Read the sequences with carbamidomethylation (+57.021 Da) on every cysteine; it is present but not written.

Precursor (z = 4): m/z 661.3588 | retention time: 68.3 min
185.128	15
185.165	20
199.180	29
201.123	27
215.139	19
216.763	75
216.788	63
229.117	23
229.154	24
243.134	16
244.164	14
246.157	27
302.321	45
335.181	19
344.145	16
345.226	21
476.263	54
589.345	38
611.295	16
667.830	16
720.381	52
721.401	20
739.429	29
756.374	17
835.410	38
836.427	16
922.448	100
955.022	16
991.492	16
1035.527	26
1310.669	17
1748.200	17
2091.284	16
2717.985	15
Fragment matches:
y2: 246.157
y3: 345.226
y4: 476.263
y5: 589.345
y6: 720.381
y7: 835.410
y8: 922.448
y9: 1035.527
b2: 243.134
b7: 739.429
b12: 1310.669
a2: 215.139
internal IA: 185.128
internal LS: 201.123
internal LD: 229.117
internal DID: 344.145
Putative peptide: IEKPTAVLDIDDIALLSDMLMVAR
Confidence: 0.90
Mods: none | Chemical formula: C116H200N28O37S2 | Calculated mass: 2641.4071 Da | Error: -0.4 ppm | Species: Giardia duodenalis | Precursor neutral mass: 2641.406 Da | Residues whose order the peaks leave open: I1-E2, K3-V7, L8-D12, I13-L15, A23-R24

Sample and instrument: Organism: Giardia duodenalis assemblage B. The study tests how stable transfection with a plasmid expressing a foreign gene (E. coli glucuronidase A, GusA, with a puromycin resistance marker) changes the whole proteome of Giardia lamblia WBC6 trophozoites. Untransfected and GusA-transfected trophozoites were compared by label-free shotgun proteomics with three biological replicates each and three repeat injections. Conditions of this sample: strain: WBC6; material: trophozoites; genotype: wild type (untransfected); medium: modified TYI-S-33. Digestion of the proteins employed trypsin. Mass spectrometer: Q Exactive HF. Fragmentation method: HCD.